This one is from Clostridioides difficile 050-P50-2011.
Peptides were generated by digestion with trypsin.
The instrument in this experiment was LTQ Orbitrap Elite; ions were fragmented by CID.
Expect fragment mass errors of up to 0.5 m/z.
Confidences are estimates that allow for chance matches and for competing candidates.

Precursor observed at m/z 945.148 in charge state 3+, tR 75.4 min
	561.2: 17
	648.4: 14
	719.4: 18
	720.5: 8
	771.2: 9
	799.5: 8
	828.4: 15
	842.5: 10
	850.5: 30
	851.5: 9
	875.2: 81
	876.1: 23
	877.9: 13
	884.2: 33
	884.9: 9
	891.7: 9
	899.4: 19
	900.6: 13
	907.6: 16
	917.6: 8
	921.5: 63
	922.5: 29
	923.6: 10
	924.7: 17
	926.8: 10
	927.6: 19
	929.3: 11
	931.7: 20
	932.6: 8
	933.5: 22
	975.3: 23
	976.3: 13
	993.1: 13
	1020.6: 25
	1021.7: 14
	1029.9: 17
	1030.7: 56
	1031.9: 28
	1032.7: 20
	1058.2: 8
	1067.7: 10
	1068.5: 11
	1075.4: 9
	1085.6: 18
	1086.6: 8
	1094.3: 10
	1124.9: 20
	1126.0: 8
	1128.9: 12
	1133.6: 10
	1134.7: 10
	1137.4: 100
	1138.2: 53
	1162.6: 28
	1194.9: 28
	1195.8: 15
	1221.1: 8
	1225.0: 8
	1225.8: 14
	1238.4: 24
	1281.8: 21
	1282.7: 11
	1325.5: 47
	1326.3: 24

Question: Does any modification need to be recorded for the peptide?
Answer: Modified: yes (oxidation on M16).

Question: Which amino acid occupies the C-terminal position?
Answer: That is lysine (K).

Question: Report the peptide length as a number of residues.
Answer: 27 residues long.

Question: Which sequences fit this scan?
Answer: ALSSSDPINSLPKDQM(ox)LVAMASSVVEK
Probability correct: 0.99

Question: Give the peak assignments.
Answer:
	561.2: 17 b6 or y5
	648.4: 14 y6
	719.4: 18 y7
	720.5: 8 y7 13C
	771.2: 9 n/a
	799.5: 8 n/a
	828.4: 15 n/a
	842.5: 10 n/a
	850.5: 30 y8
	851.5: 9 y8 13C
	875.2: 81 y16^2
	876.1: 23 n/a
	877.9: 13 n/a
	884.2: 33 y25^3
	884.9: 9 n/a
	891.7: 9 n/a
	899.4: 19 n/a
	900.6: 13 n/a
	907.6: 16 b17^2
	917.6: 8 n/a
	921.5: 63 y9
	922.5: 29 y9 13C
	923.6: 10 n/a
	924.7: 17 n/a
	926.8: 10 n/a
	927.6: 19 n/a
	929.3: 11 n/a
	931.7: 20 y17^2
	932.6: 8 n/a
	933.5: 22 n/a
	975.3: 23 y18^2
	976.3: 13 n/a
	993.1: 13 n/a
	1020.6: 25 y10
	1021.7: 14 y10 13C
	1029.9: 17 n/a
	1030.7: 56 n/a
	1031.9: 28 n/a
	1032.7: 20 n/a
	1058.2: 8 b20^2
	1067.7: 10 n/a
	1068.5: 11 b11-NH3
	1075.4: 9 n/a
	1085.6: 18 b11
	1086.6: 8 b11 13C
	1094.3: 10 n/a
	1124.9: 20 n/a
	1126.0: 8 n/a
	1128.9: 12 n/a
	1133.6: 10 y11
	1134.7: 10 n/a
	1137.4: 100 y21^2 or b22^2
	1138.2: 53 n/a
	1162.6: 28 n/a
	1194.9: 28 y22^2
	1195.8: 15 n/a
	1221.1: 8 n/a
	1225.0: 8 n/a
	1225.8: 14 n/a
	1238.4: 24 y23^2
	1281.8: 21 y24^2
	1282.7: 11 n/a
	1325.5: 47 y25^2
	1326.3: 24 n/a